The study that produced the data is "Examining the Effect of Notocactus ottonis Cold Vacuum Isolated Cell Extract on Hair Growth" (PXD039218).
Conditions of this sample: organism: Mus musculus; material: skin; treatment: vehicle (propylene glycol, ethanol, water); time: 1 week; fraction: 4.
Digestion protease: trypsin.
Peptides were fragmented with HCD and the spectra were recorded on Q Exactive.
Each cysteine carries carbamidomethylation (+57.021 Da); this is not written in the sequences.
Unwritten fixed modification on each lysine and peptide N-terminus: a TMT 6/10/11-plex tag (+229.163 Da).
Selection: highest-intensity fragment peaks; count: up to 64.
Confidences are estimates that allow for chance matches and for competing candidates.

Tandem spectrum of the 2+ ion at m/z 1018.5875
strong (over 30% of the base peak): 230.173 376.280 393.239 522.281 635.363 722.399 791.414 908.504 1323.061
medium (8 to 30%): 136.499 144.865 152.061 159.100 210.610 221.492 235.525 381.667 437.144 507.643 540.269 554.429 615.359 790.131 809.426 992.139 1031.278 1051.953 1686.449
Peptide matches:
1. YEISSVPTFLFFK (secure)
Mods: only the fixed ones
Precursor error: +8.3 ppm
Observed mass: 2035.160 Da
Explained peaks:
230.173 → whole tag
376.280 → y1
393.239 → b1
522.281 → b2
635.363 → b3
722.399 → b4
791.414 → b5-H2O
809.426 → b5
908.504 → b6